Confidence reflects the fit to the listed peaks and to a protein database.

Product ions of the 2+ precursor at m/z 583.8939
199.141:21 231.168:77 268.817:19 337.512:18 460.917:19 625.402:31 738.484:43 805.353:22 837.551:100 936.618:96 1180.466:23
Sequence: KLLGNVLVVVL
Estimated confidence: 90%
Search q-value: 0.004
Assigned peaks:
internal-VV: 199.141
y2: 231.168
b6: 625.402
b7: 738.484
b8: 837.551
b9: 936.618

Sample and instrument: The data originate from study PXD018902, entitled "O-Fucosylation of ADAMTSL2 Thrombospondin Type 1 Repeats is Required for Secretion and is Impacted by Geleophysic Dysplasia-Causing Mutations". The sample was prepared from Mus musculus. Conditions of this sample: strain: HEK293T (expression host); material: purified recombinant ADAMTSL2-Myc-6xHis protein. The enzyme used for digestion was chymotrypsin. MS instrument: Q Exactive | fragmentation: HCD.